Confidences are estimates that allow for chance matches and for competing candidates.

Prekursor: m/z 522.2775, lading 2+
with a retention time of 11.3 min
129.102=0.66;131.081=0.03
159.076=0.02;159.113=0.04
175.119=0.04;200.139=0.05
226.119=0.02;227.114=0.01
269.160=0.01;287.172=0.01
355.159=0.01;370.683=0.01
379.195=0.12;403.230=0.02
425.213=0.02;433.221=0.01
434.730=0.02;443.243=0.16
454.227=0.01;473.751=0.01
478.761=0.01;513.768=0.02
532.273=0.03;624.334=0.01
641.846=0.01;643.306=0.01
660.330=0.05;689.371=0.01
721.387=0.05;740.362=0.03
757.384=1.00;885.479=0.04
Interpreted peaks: 131.081 (a2), 159.076 (b2), 175.119 (y1), 200.139 (internal-AK), 226.119 (internal-PQ), 269.160 (b3-H2O), 287.172 (b3), 355.159 (internal-PQE), 370.683 (y6-NH3^2), 379.195 (y6^2), 403.230 (y3), 434.730 (y7-NH3^2), 443.243 (y7^2), 454.227 (internal-PQEV), 478.761 (y8^2), 513.768 (precursor-NH3^2), 532.273 (y4), 643.306 (y5-NH3), 660.330 (y5), 740.362 (y6-NH3), 757.384 (y6), 885.479 (y7)
Peptide call: SAKPQEVER
Estimated probability: 99%
Modified residues: none; Molecular formula: C43H74N14O16; Monoisotopic mass: 1042.5407 Da; Precursor mass error: -0.3 ppm; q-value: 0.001; Protein match: Large ribosomal subunit protein uL13 (rplM, B2URH4); Taxon: Akkermansia muciniphila; Measured neutral mass: 1042.540 Da; Peptide ends: one end was not made by the enzyme; Order not fixed by the main ion series: V7-E8

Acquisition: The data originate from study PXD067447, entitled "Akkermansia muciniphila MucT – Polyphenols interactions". Sample from Akkermansia muciniphila ATCC BAA-835. Sample details: strain: MucT (ATCC BAA-835); material: cells; medium: basal medium; treatment: vehicle control; time: 21 h. The digestion used trypsin. Instrument used: Orbitrap Exploris 480. Fragmentation used: HCD.